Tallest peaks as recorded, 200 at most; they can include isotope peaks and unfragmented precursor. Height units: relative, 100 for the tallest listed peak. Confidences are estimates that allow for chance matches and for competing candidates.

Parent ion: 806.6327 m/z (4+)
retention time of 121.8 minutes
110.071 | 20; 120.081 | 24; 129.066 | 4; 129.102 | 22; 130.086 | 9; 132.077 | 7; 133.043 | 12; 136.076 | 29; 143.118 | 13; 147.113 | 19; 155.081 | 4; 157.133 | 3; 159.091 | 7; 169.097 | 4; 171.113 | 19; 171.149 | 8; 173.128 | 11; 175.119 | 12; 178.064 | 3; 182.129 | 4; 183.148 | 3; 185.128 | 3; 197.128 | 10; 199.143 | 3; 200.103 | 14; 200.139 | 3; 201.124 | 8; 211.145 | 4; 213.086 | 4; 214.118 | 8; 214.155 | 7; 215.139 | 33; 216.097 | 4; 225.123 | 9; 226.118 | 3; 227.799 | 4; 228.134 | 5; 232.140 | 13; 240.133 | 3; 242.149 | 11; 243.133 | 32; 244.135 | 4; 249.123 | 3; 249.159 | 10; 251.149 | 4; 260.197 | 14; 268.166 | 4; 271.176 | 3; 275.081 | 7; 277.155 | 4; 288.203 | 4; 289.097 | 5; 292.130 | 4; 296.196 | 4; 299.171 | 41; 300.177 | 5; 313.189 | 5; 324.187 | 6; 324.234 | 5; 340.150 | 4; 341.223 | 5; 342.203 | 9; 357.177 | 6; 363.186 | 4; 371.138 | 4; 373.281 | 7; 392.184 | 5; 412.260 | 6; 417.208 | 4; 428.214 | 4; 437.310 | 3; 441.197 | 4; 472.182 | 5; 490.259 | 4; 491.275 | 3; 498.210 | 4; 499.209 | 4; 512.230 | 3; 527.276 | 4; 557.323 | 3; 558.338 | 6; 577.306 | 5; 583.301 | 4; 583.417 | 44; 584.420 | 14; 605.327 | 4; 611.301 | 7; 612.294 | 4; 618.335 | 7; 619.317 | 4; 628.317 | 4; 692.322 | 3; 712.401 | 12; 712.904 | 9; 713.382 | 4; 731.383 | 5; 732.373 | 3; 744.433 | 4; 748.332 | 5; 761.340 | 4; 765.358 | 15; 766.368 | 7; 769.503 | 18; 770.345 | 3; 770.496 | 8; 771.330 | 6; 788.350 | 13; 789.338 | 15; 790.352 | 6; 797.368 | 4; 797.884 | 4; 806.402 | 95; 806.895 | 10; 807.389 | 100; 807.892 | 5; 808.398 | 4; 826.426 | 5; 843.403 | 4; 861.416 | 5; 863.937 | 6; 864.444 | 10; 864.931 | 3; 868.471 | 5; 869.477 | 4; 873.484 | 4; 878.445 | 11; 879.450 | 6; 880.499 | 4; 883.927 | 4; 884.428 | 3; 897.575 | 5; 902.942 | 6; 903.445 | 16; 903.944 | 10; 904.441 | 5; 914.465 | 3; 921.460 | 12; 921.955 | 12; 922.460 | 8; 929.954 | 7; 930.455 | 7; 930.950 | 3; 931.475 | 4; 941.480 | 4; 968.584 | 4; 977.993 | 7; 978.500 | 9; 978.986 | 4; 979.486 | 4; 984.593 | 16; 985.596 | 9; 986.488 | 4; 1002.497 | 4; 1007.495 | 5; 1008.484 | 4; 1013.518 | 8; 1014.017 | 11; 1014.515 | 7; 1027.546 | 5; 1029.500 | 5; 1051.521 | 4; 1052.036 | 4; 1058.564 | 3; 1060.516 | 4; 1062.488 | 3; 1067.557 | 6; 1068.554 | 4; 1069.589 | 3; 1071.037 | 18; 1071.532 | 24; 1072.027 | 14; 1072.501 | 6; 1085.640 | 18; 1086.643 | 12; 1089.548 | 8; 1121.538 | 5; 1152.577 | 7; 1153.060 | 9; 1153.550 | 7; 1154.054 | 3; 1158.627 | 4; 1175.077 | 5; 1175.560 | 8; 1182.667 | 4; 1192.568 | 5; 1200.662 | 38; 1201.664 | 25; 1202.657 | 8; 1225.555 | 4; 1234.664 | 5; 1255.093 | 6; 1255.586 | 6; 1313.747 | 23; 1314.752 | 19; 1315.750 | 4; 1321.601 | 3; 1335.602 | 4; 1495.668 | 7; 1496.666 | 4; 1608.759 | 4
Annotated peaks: y1 +K at 147.113, y3 +SE at 363.186, y4 +K at 491.275, y5 +N at 605.327, y6 +C[+57.0215] at 765.358, y7 +I at 878.445, y8 +E at 1007.495, y9 +N at 1121.538, y10 +A at 1192.568, y11 +E at 1321.601, y13 +SS at 1495.668, y13++ at 748.332, y14 +I at 1608.759, y15++ +L at 861.416, y16++ +H at 929.954, y17++ +I at 986.488, y20++ +TEF at 1175.077, y21++ +C[+57.0215] at 1255.093, b2 +EL at 243.133, b3 +V at 342.203, y1-H2O at 129.102, y1-NH3 at 130.086, y10-NH3 at 1175.560, y17-NH3++ at 977.993, y18-NH3++ at 1051.521, b2-H2O at 225.123, b3-H2O at 324.187, a2 at 215.139, VVN internal at 313.189, NEI internal at 357.177, ANEI internal at 428.214, imm(H) at 110.071, imm(F) at 120.081, imm(C(cam)) at 133.043, b2 iso1 at 244.135, y6 iso1 at 766.368, y7 iso1 at 879.450, y16++ iso1 at 930.455, y16++ iso2 at 930.950, y17-NH3++ iso1 at 978.500, y21++ iso1 at 1255.586, y13 iso1 at 1496.666
ID: ELVVNC[+57.0215]C[+57.0215]TEFIHLISSEANEIC[+57.0215]NKSEK [0.99]
Modifications: carbamidomethylation on C6, carbamidomethylation on C7 and carbamidomethylation on C22
Calculated monoisotopic mass: 3222.4995 Da
Mass error: +0.7 ppm
Backbone bonds with an ion: 19 of 26
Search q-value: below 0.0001
Protein's organism: Mus musculus
Precursor neutral mass: 3222.502 Da
Looks chimeric with: VAQLDTSQWPLLLK (2+), giving b2 at 171.113, y2 at 260.197, b3 at 299.171, y3 at 373.281, b4 at 412.260, y5 at 583.417, y6 at 769.503, y8 at 984.593, b9 at 1029.500, y9 at 1085.640, y10 at 1200.662, y11 at 1313.747

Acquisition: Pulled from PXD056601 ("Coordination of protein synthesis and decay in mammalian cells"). Taxonomy: Mus musculus. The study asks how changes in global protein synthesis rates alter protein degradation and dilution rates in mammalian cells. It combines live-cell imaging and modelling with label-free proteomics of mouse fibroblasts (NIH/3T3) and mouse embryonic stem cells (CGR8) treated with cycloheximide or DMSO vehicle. Digestion: trypsin. Note that the data were acquired on Orbitrap Exploris 480 with HCD fragmentation.